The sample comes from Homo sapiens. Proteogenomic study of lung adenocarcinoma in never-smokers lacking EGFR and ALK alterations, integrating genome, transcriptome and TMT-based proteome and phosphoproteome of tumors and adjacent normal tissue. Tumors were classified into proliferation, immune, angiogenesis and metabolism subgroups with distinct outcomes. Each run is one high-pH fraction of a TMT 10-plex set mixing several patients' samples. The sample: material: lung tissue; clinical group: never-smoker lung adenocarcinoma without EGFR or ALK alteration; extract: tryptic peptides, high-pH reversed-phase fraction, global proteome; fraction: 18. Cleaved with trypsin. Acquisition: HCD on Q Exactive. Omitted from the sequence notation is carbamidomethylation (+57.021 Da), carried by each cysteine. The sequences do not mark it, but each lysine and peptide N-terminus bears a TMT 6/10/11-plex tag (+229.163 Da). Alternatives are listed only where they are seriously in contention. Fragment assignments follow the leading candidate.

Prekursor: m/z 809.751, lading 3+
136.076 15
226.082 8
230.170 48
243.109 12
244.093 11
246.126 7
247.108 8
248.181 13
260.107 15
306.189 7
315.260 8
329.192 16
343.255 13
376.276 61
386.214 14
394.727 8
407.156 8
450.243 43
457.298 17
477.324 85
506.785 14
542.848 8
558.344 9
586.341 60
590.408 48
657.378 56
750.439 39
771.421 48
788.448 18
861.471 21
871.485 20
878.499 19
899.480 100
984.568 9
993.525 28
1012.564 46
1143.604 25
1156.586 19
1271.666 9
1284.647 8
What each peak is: 376.276 -> y1 +K; 477.324 -> y2 +T; 590.408 -> y3 +L; 750.439 -> y4 +C; 878.499 -> y5 +Q; 993.525 -> y6 +D; 1156.586 -> y7 +Y; 1284.647 -> y8 +Q; 343.255 -> b1 +I; 457.298 -> b2 +N; 586.341 -> b3 +E; 657.378 -> b4 +A; 771.421 -> b5 +N; 899.480 -> b6 +Q; 1012.564 -> b7 +L; 1143.604 -> b8 +M; 1271.666 -> b9 +Q; 861.471 -> y5-NH3; 315.260 -> a1; 558.344 -> a3; 871.485 -> a6; 984.568 -> a7; 226.082 -> int NE-H2O; 243.109 -> int NQ; 244.093 -> int NE; 260.107 -> int MQ; 407.156 -> int QYD; 136.076 -> immonium Y; 230.170 -> intact tag
Likeliest peptide: INEANQLMQYDQCLTK (high, 99%)
Mods: only the fixed ones; Molecular formula: C98[13C]8H173N25[15N]2O33S2; Intensity explained: 85%; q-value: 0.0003; Source protein: N-acetylgalactosaminyltransferase 7 (GALNT7, Q86SF2); Residues: 573-588; Species: Homo sapiens; Neutral mass: 2426.231 Da